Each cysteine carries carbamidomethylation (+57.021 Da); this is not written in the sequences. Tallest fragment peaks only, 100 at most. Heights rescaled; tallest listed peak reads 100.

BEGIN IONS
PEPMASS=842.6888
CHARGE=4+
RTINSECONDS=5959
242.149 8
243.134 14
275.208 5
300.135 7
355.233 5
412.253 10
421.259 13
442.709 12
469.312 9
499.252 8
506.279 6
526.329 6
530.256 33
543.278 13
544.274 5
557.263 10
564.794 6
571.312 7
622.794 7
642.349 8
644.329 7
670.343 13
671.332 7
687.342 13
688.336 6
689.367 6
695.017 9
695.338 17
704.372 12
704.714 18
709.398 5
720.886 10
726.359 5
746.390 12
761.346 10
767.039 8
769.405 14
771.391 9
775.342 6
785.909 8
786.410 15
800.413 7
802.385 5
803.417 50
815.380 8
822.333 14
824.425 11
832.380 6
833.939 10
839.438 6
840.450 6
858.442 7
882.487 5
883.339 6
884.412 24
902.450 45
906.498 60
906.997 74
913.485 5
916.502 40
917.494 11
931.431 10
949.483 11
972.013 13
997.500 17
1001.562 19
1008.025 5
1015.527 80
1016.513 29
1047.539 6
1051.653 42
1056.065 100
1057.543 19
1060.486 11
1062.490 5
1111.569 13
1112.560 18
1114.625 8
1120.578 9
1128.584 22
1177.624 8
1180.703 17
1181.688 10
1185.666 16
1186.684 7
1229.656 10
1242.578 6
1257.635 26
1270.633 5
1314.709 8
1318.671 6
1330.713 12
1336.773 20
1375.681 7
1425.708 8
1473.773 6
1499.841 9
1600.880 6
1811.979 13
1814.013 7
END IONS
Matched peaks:
mz,ion
275.208,y2
421.259,y7++
1051.653,y9
526.329,y9++
1180.703,y10
1336.773,y12
1499.841,y13
1600.880,y14
1811.979,y16
906.498,y16++
972.013,y17++
1056.065,y19++
704.372,y19+++
1120.578,y20++
543.278,b5
644.329,b6
815.380,b8
1128.584,b11
564.794,b11++
1257.635,b12
1425.708,b14
412.253,y7-H2O++
1047.539,y19-NH3++
884.412,b9-H2O
442.709,b9-H2O++
997.500,b10-H2O
499.252,b10-H2O++
1111.569,b11-NH3
300.135,int. PAM
906.997,y16++ M+1
Interpretation: KDEGLTNGSILEPAMPNTYGVEPLPQEVLKK - fairly high
Mods: none; Elemental formula: C149H243N37O49S; Mass error: -3.6 ppm; Explained intensity: 40%; From protein: DNA replication licensing factor MCM2 (Mcm2, G3H7V9); Protein positions: 693-723; Species: Cricetulus griseus; Observed mass: 3366.726 Da

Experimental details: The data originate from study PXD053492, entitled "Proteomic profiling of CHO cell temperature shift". Sampled organism(s): Cricetulus griseus. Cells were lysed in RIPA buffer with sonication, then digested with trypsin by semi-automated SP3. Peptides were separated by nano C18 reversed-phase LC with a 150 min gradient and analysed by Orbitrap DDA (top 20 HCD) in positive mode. Digest: trypsin. Instrument and fragmentation method: Orbitrap Eclipse, HCD.